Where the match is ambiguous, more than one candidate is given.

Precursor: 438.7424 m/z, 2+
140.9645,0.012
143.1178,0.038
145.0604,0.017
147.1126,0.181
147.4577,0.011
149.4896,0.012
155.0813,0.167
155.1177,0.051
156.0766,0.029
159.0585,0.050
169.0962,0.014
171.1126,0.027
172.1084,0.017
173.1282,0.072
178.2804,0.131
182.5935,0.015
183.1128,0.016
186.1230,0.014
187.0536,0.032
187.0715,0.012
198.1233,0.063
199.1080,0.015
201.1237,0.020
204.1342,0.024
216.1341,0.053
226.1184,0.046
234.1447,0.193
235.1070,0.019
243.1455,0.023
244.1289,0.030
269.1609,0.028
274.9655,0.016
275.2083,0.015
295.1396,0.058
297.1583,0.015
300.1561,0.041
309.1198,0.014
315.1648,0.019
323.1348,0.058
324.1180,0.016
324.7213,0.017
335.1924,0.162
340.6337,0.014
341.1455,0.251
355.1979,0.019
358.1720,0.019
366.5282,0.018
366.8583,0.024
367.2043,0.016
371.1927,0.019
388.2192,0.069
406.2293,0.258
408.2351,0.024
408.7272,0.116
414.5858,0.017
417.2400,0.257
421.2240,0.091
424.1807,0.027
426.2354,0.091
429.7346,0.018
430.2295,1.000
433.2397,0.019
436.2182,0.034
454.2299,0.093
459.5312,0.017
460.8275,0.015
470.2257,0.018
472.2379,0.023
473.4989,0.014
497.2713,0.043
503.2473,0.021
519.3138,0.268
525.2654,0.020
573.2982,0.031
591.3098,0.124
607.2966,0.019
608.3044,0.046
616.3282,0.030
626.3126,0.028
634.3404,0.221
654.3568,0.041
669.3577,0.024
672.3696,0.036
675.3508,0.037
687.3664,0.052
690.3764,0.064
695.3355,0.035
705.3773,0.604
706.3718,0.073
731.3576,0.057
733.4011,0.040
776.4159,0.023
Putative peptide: [+43.0058]-KADIATSK
How sure: strong
Formula: C36H65N11O14 | Monoisotopic mass: 875.4712 Da | Precursor error: -1.1 ppm
Fragment matches: 147.1126 [y1] | 172.1084 [b1] | 187.0715 [int. AD] | 216.1341 [y2-H2O] | 226.1184 [b2-NH3] | 234.1447 [y2] | 243.1455 [b2] | 300.1561 [int. ADI] | 335.1924 [y3] | 341.1455 [b3-NH3] | 358.1720 [b3] | 371.1927 [int. ADIA] | 388.2192 [y4-H2O] | 406.2293 [y4] | 429.7346 [precursor-H2O^2+] | 430.2295 [precursor-NH3^2+] | 454.2299 [b4-NH3] | 519.3138 [y5] | 525.2654 [b5-NH3] | 616.3282 [y6-H2O] | 626.3126 [b6-NH3] | 634.3404 [y6] | 687.3664 [y7-H2O] | 705.3773 [y7]

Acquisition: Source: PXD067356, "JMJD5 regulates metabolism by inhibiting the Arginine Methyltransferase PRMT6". Species listed for the study: Homo sapiens and Mus musculus. Sample details: genotype: JMJD5 catalytically dead mutant. Peptides were generated by digestion with trypsin. The spectra come from Orbitrap Fusion Lumos, and fragmentation was by HCD.